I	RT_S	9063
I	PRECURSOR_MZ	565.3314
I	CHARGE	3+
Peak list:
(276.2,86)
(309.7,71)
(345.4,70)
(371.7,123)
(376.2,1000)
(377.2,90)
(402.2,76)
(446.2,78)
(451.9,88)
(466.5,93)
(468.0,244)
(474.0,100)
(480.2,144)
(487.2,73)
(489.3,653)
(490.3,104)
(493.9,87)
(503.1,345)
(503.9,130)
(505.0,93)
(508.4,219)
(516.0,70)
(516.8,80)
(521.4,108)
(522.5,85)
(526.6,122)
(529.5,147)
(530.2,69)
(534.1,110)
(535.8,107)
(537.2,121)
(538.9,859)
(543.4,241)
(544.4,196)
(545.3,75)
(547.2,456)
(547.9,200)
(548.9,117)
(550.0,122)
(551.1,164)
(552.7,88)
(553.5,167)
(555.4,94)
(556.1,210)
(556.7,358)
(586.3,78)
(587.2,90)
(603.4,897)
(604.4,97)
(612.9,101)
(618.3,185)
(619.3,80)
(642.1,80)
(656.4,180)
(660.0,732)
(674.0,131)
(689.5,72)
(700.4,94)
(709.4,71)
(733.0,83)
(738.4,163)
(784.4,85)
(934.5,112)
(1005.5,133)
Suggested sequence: (tmt)-YSLEP(ox)VAAELK(tmt)
P(correct): 0.40
Other possibilities: something else, probability 0.60
Peak labels:
- 309.7: y3^2
- 345.4: y4^2
- 376.2: y1
- 377.2: y1 isotope
- 468.0: b6^2
- 480.2: b2
- 487.2: y7^2
- 489.3: y2
- 490.3: y2 isotope
- 503.1: b7^2
- 538.9: b8^2
- 603.4: b9^2
- 618.3: y3
- 619.3: y3 isotope
- 660.0: b10^2
- 689.5: y4
- 934.5: b6
- 1005.5: b7

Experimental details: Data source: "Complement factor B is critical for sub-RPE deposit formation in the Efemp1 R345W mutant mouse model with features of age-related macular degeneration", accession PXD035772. This sample is of Mus musculus origin. Proteolytic enzyme: trypsin. The mass spectrometer used was Orbitrap Fusion Lumos, with CID as the fragmentation method. The fragment scans are low resolution (about ±0.5 m/z).